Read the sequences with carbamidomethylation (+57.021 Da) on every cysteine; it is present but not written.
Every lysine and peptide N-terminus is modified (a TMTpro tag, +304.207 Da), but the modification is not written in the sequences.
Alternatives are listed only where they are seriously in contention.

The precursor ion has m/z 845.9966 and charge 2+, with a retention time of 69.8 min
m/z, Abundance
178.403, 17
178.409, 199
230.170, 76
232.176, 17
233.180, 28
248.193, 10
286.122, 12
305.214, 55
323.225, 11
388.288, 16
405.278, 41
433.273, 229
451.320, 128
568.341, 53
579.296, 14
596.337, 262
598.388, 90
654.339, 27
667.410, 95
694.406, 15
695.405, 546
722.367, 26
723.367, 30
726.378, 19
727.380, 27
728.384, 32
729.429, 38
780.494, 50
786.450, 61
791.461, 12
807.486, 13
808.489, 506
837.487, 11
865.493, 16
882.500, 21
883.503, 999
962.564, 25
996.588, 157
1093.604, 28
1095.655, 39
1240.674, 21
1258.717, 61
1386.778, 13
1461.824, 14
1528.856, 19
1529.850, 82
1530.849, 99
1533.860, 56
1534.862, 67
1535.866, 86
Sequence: QYVIPGMFK
Confidence: 99%
Modified residues: only the fixed ones
Formula: C68[13C]14H129N13[15N]4O18S
Precursor error: +0.8 ppm
Intensity explained: 77%
Bonds covered: 8 of 8
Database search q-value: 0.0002
Protein's organism: Homo sapiens
Order not shown by the fragments: none
Ions assigned:
- int(PGM), 286.122
- whole tag, 305.214
- a1, 405.278
- b1, 433.273
- y1, 451.320
- a2, 568.341
- b2, 596.337
- y2, 598.388
- a3, 667.410
- b3, 695.405
- y3, 729.429
- a4, 780.494
- y4, 786.450
- b4-NH3, 791.461
- b4, 808.489
- parent-NH3++, 837.487
- y5, 883.503
- b6, 962.564
- y6, 996.588
- b7, 1093.604
- y7, 1095.655
- b8, 1240.674
- y8, 1258.717

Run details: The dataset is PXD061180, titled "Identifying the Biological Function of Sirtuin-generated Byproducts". The sample originates from Homo sapiens. Experimental condition: strain: HCT116; material: cell lysate; extract: soluble fraction after 48-58 °C heat gradient; multiplexed treatments: water control, O-acetyl-ADP-ribose, ADP-ribose, nicotinamide, NAD, AMP (1 mM each). Proteins were proteolysed with trypsin. Precursors were fragmented using HCD; instrument: Orbitrap Fusion Lumos.